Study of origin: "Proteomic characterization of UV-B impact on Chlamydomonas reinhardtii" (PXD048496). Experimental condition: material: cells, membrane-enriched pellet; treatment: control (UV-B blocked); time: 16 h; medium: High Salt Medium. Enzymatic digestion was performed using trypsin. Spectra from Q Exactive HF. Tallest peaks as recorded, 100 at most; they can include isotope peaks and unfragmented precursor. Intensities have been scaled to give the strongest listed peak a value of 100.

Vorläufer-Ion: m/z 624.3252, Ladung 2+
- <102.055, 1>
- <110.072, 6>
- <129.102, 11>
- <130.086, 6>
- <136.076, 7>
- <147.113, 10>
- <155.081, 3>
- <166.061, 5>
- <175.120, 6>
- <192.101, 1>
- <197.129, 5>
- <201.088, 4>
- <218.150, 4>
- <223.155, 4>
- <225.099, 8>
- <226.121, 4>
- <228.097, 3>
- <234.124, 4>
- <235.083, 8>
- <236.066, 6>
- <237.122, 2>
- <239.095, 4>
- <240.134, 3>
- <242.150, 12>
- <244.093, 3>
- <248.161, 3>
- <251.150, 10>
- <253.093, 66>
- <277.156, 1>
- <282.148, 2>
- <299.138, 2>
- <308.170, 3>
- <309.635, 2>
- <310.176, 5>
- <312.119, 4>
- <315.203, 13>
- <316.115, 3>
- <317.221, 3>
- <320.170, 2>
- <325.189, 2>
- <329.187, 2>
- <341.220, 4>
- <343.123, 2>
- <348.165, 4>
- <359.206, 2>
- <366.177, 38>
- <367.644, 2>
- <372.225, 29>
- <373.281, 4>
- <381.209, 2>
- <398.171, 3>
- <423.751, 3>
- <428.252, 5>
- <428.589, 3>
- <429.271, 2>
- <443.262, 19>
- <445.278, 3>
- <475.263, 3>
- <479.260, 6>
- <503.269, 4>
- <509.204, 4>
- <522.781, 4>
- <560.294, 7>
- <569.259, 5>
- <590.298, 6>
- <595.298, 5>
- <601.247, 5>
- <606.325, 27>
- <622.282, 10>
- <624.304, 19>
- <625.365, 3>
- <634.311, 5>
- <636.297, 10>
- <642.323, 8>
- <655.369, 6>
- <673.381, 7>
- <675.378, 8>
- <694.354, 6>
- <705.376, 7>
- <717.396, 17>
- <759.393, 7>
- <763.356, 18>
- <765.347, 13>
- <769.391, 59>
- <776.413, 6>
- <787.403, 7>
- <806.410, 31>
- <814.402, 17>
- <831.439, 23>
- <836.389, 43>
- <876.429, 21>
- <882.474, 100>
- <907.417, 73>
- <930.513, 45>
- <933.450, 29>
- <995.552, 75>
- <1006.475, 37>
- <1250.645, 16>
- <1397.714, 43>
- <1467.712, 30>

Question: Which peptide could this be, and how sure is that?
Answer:
1. DHIIYYAGPAK, confident, 99%

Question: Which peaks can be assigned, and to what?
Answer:
* 147.113 = y1
* 218.150 = y2
* 315.203 = y3
* 372.225 = y4
* 443.262 = y5
* 606.325 = y6
* 769.391 = y7
* 882.474 = y8
* 995.552 = y9
* 253.093 = b2
* 366.177 = b3
* 479.260 = b4
* 642.323 = b5
* 876.429 = b7
* 933.450 = b8
* 129.102 = y1-H2O
* 130.086 = y1-NH3
* 235.083 = b2-H2O
* 348.165 = b3-H2O
* 225.099 = a2
* 155.081 = internal GP
* 223.155 = internal HI-CO
* 226.121 = internal AGP
* 251.150 = internal HI
* 277.156 = internal IY
* 398.171 = internal YYA
* 110.072 = imm H
* 136.076 = imm Y